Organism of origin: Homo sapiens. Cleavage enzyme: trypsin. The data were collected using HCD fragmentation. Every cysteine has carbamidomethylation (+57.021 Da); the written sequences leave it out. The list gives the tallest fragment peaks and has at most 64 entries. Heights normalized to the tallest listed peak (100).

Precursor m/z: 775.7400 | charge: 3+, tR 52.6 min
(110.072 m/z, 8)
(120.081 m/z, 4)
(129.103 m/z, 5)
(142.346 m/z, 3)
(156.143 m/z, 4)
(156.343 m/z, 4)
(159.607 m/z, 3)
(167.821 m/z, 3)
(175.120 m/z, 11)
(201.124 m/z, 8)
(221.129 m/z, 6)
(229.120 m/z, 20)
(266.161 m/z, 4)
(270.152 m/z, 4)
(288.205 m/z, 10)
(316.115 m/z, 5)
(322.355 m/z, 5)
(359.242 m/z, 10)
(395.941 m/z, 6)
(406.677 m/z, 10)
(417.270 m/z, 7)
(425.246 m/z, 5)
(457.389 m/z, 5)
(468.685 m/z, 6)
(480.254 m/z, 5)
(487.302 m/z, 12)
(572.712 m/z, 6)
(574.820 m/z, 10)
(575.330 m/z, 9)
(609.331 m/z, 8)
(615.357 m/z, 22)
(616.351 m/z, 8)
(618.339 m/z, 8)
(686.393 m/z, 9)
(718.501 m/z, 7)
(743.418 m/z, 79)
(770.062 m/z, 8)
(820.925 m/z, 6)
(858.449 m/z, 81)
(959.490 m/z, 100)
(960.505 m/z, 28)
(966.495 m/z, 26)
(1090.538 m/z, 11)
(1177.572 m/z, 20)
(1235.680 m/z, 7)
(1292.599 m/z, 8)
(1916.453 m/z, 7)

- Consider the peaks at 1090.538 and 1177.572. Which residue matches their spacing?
  Here the gap is 87.034, a match for serine (S) with its residue mass of 87.032.

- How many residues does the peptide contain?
  21 residues in total.

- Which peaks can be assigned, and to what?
  175.120 y_1 +R, 288.205 y_2 +L, 359.242 y_3 +A, 487.302 y_4 +Q, 615.357 y_5 +Q, 686.393 y_6 +A, 743.418 y_7 +G, 858.449 y_8 +D, 959.490 y_9 +T, 480.254 y_9^2, 1090.538 y_10 +M, 1177.572 y_11 +S, 1292.599 y_12 +D, 266.161 b_2 +HK, 718.501 b_6, 417.270 b_7^2 +D, 574.820 b_10^2 +EAD, 1235.680 b_11 +S, 618.339 b_11^2, 609.331 b_11-H2O^2, 770.062 prec-NH3^3, 201.124 int(LD-CO), 229.120 int(LD), 316.115 int(DEA), 110.072 imm(H)

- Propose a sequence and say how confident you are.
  {"HKIIILDEADSMTDGAQQALR": 0.98}

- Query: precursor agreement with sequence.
  Theoretical m/z 775.7338; mass error +8.0 ppm.